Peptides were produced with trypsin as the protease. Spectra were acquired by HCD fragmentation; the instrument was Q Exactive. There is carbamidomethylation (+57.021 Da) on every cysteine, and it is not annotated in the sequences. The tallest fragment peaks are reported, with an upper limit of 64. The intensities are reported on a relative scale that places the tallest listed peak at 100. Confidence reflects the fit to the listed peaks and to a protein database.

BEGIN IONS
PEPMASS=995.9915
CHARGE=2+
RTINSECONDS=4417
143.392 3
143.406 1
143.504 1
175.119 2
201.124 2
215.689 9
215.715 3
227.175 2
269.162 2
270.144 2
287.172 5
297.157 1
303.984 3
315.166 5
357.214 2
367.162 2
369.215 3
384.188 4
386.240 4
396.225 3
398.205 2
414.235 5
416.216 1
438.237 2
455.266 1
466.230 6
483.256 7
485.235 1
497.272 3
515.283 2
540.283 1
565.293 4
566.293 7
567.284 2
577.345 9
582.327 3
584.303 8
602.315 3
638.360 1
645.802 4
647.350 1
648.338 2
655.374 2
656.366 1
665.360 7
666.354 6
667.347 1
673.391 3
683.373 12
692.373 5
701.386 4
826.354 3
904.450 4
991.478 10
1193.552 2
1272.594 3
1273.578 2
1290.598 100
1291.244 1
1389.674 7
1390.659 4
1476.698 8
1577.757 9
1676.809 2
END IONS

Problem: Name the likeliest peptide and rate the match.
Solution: GTGVVTSVPSDSPDDFAALR
How sure: very strong

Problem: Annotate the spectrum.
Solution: 1290.598 (y12), 683.373 (b8-H2O), 991.478 (y9), 1577.757 (y15), 577.345 (y5), 584.303 (b7-H2O), 1476.698 (y14), 1389.674 (y13), 315.166 (b4), 692.373 (y6), 414.235 (b5), 287.172 (a4), 701.386 (b8), 386.240 (a5), 904.450 (y8), 645.802 (y12++), 497.272 (b6-H2O), 396.225 (b5-H2O), 602.315 (b7), 673.391 (a8), 1272.594 (y12-H2O), 1676.809 (y16), 201.124 (internal VT), 515.283 (b6), 1273.578 (y12-NH3), 1193.552 (y11), 175.119 (y1), 357.214 (internal TGVV), 297.157 (b4-H2O)

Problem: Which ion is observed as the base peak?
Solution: The peak at m/z 1290.598 is assigned to y12, which represents the last 12 residues (PSDSPDDFAALR), charge 1+.

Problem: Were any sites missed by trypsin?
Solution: Zero missed sites.

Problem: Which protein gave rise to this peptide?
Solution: Leucine--tRNA ligase, cytoplasmic (LARS1, A0A3S5ZPT9), residues 385 to 404.